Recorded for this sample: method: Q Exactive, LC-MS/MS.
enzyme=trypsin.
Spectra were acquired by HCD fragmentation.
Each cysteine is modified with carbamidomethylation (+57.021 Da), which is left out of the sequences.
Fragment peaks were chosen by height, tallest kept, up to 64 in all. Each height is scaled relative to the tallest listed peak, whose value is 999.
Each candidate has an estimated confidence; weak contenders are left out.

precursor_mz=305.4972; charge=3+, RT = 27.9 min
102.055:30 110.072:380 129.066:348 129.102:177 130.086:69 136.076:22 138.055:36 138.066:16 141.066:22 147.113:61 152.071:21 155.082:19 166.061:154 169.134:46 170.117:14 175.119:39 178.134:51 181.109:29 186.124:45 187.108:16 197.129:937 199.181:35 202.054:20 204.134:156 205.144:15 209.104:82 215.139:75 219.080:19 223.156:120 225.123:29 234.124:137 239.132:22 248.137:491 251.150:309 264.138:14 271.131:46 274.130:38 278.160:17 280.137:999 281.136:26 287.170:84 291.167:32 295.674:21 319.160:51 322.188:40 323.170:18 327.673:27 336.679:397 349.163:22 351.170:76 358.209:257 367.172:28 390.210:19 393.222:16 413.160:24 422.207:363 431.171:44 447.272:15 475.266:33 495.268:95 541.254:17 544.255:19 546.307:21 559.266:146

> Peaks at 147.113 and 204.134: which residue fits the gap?
Delta = 57.021; match: glycine (G) (residue mass 57.021).

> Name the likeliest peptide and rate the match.
EILHAM(ox)GK
Match confidence: 0.99
Lower-ranked matches: n/a

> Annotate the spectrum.
280.137 -> y5^2, 248.137 -> y5-CH4SO^2, 336.679 -> y6^2, 110.072 -> immonium H, 422.207 -> y4, 251.150 -> LH internal, 358.209 -> y4-CH4SO, 129.102 -> y1-H2O, 204.134 -> y2, 559.266 -> y5, 223.156 -> LH-CO internal, 495.268 -> y5-CH4SO, 287.170 -> y3-CH4SO, 209.104 -> HA internal, 351.170 -> y3, 215.139 -> a2, 130.086 -> y1-NH3, 147.113 -> y1, 186.124 -> y2-H2O, 322.188 -> LHA internal, 475.266 -> b4-H2O, 102.055 -> a1, 225.123 -> b2-H2O, 181.109 -> HA-CO internal, 413.160 -> HAM(ox)G internal, 546.307 -> b5-H2O, 219.080 -> AM(ox) internal, 393.222 -> y7^2, 187.108 -> y2-NH3